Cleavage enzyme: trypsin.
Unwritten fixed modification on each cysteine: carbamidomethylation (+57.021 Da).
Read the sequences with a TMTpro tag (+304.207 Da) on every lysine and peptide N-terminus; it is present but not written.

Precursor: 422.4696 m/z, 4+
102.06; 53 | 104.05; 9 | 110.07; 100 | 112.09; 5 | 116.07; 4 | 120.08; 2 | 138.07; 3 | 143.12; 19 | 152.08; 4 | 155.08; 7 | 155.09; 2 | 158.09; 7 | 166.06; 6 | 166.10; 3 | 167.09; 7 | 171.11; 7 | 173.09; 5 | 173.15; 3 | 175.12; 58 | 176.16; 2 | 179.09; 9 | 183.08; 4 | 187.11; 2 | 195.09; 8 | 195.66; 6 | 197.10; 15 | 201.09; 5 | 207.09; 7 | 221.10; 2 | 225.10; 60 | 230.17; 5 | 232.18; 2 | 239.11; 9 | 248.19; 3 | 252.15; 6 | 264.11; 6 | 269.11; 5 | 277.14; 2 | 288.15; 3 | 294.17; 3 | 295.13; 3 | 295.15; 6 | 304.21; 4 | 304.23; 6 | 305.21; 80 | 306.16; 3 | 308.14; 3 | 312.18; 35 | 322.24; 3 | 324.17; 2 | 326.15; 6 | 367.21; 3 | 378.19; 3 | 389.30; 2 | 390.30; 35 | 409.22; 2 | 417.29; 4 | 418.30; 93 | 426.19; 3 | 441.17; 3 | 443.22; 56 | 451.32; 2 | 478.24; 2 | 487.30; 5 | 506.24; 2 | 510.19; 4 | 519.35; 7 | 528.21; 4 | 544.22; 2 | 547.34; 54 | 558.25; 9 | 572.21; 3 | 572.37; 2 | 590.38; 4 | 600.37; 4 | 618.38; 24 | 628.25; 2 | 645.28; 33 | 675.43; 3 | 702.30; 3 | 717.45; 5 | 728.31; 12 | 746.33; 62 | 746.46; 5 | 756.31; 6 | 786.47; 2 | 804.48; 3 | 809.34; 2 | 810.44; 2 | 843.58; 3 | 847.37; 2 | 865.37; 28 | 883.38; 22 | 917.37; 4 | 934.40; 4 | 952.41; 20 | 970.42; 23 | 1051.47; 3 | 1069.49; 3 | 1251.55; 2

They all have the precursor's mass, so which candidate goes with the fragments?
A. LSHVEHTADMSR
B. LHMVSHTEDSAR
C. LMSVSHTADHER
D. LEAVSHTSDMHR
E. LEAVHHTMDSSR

Candidate D: LEAVSHTSDMHR. The number of matched b and y ions is 2 for A, 2 for B, 5 for C, 15 for D and 7 for E.

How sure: 99%
Peak identities: 102.06 (imm. E), 104.05 (imm. M), 110.07 (imm. H), 112.09 (imm. R-NH3), 143.12 (int. AV-CO), 158.09 (y1-NH3), 171.11 (int. AV), 173.09 (int. EA-CO), 175.12 (y1), 183.08 (int. EA-H2O), 187.11 (int. VS), 197.10 (int. SH-CO), 201.09 (int. EA), 207.09 (int. SH-H2O), 221.10 (int. HT-H2O), 225.10 (int. SH), 239.11 (int. HT), 269.11 (int. MH), 294.17 (y2-H2O), 295.13 (y7(3+)), 295.15 (y2-NH3), 305.21 (cleaved tag), 306.16 (int. VSH-H2O), 308.14 (int. SHT-H2O), 312.18 (y2), 324.17 (int. VSH), 326.15 (int. SHT), 390.30 (a1), 418.30 (b1), 426.19 (y3-NH3), 441.17 (int. HTSD), 443.22 (y3), 519.35 (a2), 547.34 (b2), 558.25 (y4), 590.38 (a3), 600.37 (b3-H2O), 618.38 (b3), 628.25 (y5-NH3), 645.28 (y5), 717.45 (b4), 728.31 (y6-H2O), 746.33 (y6), 786.47 (b5-H2O), 804.48 (b5), 865.37 (y7-H2O), 883.38 (y7), 952.41 (y8-H2O), 970.42 (y8), 1051.47 (y9-H2O), 1069.49 (y9), 1251.55 (y11-H2O)